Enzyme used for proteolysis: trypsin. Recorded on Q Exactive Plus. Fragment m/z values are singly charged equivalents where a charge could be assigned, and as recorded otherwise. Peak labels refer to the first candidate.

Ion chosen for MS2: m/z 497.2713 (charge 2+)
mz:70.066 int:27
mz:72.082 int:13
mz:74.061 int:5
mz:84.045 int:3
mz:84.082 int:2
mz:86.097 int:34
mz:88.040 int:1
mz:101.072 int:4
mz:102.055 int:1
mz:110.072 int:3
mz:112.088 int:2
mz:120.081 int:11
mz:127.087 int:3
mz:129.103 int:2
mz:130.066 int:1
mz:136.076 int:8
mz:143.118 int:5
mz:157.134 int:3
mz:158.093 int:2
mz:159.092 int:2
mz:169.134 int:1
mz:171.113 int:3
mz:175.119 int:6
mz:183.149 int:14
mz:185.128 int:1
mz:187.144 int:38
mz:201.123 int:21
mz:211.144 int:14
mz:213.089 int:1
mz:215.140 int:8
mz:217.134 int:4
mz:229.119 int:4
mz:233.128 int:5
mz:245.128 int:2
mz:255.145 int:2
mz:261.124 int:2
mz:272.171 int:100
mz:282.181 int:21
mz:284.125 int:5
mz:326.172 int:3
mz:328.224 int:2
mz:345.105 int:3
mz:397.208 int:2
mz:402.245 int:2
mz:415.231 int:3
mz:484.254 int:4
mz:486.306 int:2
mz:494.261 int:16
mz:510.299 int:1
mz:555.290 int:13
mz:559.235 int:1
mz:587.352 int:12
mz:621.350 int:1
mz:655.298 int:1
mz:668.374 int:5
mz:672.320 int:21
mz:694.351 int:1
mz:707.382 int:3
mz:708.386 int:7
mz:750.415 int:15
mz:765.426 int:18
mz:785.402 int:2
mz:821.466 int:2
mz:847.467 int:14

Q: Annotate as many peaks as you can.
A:
- y1, 175.119
- y2, 272.171
- y4, 484.254
- y5, 555.290
- y6, 668.374
- y7, 765.426
- b2, 229.119
- b3, 326.172
- b5, 510.299
- y1-NH3, 158.093
- y2-NH3, 255.145
- a1, 88.040
- a2, 201.123
- LA-CO internal, 157.134
- LP-CO internal, 183.149
- LA internal, 185.128
- LP internal, 211.144
- PD internal, 213.089
- PLA internal, 282.181
- APD internal, 284.125
- LAPD internal, 397.208
- PLAPD internal, 494.261
- imm P, 70.066
- imm L/I, 86.097
- imm R-NH3, 112.088

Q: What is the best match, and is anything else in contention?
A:
1. DLPLAPDPR: 0.99

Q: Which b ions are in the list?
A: b2, b3 and b5.